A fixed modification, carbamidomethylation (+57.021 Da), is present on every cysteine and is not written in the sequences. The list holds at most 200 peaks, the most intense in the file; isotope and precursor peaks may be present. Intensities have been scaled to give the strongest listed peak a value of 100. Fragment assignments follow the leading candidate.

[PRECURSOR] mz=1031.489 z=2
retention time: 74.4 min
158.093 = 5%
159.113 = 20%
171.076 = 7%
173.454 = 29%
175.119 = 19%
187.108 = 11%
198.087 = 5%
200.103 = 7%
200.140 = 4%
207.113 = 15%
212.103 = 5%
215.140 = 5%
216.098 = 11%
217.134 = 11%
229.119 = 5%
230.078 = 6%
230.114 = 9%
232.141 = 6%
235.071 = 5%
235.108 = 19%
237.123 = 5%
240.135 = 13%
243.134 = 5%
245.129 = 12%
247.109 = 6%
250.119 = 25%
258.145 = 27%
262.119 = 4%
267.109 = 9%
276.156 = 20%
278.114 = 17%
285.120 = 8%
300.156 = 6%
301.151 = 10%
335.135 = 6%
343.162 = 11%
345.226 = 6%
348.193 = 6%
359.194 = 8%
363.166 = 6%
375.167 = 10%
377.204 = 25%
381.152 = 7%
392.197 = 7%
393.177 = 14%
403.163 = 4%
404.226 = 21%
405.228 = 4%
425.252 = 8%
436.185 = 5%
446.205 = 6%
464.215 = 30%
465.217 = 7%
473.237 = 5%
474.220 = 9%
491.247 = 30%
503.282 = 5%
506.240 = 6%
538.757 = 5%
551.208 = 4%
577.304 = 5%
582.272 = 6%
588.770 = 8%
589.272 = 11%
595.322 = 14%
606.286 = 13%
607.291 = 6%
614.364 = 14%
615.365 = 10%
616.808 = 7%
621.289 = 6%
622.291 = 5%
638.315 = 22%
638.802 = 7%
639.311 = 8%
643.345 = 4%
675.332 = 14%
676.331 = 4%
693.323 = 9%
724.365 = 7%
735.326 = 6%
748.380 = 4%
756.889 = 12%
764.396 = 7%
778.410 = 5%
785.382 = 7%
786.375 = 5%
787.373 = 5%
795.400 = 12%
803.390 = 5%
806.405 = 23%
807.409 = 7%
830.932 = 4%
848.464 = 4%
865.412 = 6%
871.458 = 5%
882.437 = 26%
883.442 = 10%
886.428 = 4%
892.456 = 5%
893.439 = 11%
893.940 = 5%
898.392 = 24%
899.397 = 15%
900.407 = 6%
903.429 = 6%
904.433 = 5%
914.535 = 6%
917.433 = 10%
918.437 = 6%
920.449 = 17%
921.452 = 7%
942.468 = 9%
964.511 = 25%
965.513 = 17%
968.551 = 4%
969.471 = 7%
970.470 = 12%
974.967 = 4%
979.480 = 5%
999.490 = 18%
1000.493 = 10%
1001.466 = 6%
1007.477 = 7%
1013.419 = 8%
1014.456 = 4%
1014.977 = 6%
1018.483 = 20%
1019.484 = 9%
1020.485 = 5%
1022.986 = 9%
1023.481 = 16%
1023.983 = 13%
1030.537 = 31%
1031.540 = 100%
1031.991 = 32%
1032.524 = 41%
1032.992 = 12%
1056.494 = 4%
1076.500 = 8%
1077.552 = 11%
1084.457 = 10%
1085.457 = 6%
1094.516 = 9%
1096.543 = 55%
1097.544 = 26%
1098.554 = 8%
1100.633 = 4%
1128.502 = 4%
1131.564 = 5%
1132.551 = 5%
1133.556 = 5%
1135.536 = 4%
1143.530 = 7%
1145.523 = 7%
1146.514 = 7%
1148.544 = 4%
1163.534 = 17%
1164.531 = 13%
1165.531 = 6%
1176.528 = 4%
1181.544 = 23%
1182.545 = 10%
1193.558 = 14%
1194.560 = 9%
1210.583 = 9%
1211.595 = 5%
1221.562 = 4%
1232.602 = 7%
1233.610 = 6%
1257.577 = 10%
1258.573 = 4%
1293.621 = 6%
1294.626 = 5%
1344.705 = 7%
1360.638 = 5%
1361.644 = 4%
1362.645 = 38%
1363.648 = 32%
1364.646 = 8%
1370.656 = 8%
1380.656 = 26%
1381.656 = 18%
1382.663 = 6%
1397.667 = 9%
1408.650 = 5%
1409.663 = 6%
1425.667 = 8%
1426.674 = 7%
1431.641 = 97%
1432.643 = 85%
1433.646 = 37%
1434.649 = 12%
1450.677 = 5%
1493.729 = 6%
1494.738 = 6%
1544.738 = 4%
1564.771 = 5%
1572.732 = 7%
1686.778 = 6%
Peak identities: 175.119 -> y1, 232.141 -> y2, 345.226 -> y3, 595.322 -> y5, 724.365 -> y6, 795.400 -> y7, 942.468 -> y8, 393.177 -> b3, 464.215 -> b4, 577.304 -> b5, 158.093 -> y1-NH3, 247.109 -> b2-H2O, 375.167 -> b3-H2O, 446.205 -> b4-H2O, 237.123 -> a2, 465.217 -> b4 13C
Proposed sequence: YTQAISMNPNFAESYLGR
Certainty: fairly confident, 90%
Alternative assignments: -
Modifications: none; Theoretical neutral mass: 2060.9626 Da; Intensity explained: 7%; Backbone bonds with an ion: 10 of 17; Residues the ladder does not order: Y1-Q3, S6-N10, S14-Y15

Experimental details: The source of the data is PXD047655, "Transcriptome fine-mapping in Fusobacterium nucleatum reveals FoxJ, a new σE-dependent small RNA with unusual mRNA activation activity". The biological material was derived from Fusobacterium nucleatum subsp. nucleatum ATCC 23726. Experimental condition: strain: ATCC 23726; material: cells; genome: NZ_CP028109.1. Protease used: trypsin. MS2 spectra: HCD, acquired on Orbitrap Fusion.